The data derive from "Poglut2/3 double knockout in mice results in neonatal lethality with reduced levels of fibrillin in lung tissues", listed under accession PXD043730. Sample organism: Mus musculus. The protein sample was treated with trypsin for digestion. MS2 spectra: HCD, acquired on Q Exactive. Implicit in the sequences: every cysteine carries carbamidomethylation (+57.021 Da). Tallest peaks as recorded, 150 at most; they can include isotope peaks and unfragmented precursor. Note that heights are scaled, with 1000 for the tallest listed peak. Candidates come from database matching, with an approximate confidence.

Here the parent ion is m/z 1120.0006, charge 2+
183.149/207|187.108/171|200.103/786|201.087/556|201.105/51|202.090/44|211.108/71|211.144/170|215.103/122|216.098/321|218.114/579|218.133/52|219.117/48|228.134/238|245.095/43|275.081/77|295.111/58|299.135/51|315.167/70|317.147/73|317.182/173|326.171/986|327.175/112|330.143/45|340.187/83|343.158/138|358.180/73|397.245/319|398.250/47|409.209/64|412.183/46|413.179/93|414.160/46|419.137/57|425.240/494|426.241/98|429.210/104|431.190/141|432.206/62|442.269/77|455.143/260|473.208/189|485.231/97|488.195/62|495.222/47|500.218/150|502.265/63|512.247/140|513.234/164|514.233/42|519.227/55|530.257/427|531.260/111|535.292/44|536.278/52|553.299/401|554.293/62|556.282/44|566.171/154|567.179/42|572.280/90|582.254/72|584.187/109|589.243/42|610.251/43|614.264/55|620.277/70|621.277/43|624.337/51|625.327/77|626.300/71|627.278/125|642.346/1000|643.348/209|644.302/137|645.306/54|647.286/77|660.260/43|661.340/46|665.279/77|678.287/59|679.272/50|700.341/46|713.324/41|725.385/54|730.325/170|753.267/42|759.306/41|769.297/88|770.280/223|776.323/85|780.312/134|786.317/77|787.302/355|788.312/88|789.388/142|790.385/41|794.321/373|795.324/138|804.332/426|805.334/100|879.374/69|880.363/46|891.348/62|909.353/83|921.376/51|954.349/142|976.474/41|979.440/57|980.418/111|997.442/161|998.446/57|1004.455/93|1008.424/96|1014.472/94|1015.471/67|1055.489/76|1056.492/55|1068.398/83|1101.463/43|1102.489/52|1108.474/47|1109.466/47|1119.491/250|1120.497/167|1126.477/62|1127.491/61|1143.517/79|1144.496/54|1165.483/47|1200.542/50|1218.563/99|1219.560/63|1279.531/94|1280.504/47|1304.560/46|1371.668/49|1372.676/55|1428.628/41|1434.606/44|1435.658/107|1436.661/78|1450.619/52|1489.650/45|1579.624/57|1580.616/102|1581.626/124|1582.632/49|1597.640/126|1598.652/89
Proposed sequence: TNTNVNCPIECFM(+15.99)PLDVQA
Match confidence: 99%
Other candidates: n/a
Modifications: oxidation on M13
Formula: C93H147N25O33S3
Share of listed intensity explained: 65%
Bond coverage: 13 of 18
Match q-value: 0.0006
From protein: Fibronectin (Fn1, P11276)
Residues: 2452-2470
Species: Mus musculus
Observed mass: 2237.987 Da
Order not shown by the fragments: T1-N2, P8-I9, C11-F12, P14-L15, Q18-A19
Peak assignments:
642.35  y6
326.17  internal PLD
200.10  y2-18
218.11  y2
201.09  y2-17
425.24  internal PLDV
530.26  b5
804.33  b7
553.30  internal PLDVQ
794.32  internal PIECFM(+15.99)
787.30  b7-17
216.10  b2
455.14  internal CFM(+15.99)
643.35  y6 iso1
473.21  internal M(+15.99)PLD
317.18  y3
513.23  b5-17
997.44  b9-17
500.22  internal CPIE
789.39  y7
431.19  b4
512.25  b5-18
795.32  internal PIECFM(+15.99) iso1
644.30  b6
1597.64  b13
627.28  b6-17
1581.63  b13-17 iso1
327.18  internal PLD iso1
531.26  b5 iso1
584.19  internal ECFM(+15.99)
1435.66  y12
429.21  internal NTNV
1580.62  b13-17
805.33  b7 iso1
426.24  internal PLDV iso1
1014.47  b9
413.18  b4-18
1598.65  b13 iso1
788.31  b7-17 iso1
340.19  internal PIE
1143.52  b10
1436.66  y12 iso1
786.32  b7-18
647.29  internal PIECF
625.33  y6-17
358.18  internal M(+15.99)PL
317.15  b3
315.17  internal TNV
1015.47  b9 iso1
502.27  a5
488.20  internal NVNC
432.21  y4
1126.48  b10-17
1579.62  b13-18
998.45  b9-17 iso1
1372.68  y12-64 iso1
725.39  y7-64
645.31  b6 iso1
1450.62  b12
201.11  y2-18 iso1
299.14  b3-18
624.34  y6-18
1371.67  y12-64
1582.63  b13-17 iso2
219.12  y2 iso1
414.16  b4-17
330.14  internal NTN
202.09  y2-17 iso1
790.39  y7 iso1